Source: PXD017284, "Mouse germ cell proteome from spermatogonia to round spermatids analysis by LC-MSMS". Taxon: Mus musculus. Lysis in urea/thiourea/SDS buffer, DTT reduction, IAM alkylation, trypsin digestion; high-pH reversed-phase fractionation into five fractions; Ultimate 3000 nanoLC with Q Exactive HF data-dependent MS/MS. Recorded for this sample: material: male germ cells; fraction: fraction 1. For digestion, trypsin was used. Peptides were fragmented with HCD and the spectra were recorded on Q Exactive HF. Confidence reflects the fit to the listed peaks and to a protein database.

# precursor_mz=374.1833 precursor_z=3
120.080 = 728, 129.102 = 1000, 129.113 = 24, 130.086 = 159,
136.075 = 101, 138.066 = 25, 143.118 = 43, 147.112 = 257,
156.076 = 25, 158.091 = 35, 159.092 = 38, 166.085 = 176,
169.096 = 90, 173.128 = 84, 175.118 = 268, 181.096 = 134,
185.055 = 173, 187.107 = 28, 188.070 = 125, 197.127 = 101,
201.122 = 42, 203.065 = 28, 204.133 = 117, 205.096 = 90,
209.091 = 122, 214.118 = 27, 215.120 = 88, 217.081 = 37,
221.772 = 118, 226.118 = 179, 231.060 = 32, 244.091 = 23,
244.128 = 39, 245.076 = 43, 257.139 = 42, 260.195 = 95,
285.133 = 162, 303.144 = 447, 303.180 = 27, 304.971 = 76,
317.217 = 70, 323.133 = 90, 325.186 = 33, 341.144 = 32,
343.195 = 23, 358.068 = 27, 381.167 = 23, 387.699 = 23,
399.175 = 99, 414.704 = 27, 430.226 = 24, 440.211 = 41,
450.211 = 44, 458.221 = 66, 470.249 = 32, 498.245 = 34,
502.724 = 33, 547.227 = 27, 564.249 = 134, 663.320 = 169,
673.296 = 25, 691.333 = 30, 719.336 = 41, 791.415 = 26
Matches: {"VDDKVNFHF": "99%"}
Formula: C52H73N13O15 | Precursor mass error: -6.1 ppm | Intensity explained: 34% | Source protein: Ubiquitin carboxyl-terminal hydrolase isozyme L1 (Uchl1, Q9R0P9) | Protein positions: 154-162 | Observed mass: 1119.528 Da | Cleavage: one end was not made by the enzyme
Assignments:
mz,ion
120.080,immonium F
303.144,y(2)
166.085,y(1)
663.320,y(5)
285.133,y(2)-H2O
564.249,y(4)
399.175,internal NFH
458.221,b(4)
450.211,y(3)
440.211,b(4)-H2O
498.245,internal VNFH
502.724,y(8)-NH3²⁺
187.107,a(2)
547.227,y(4)-NH3
791.415,y(6)
430.226,a(4)
387.699,y(6)-NH3²⁺
343.195,internal DKV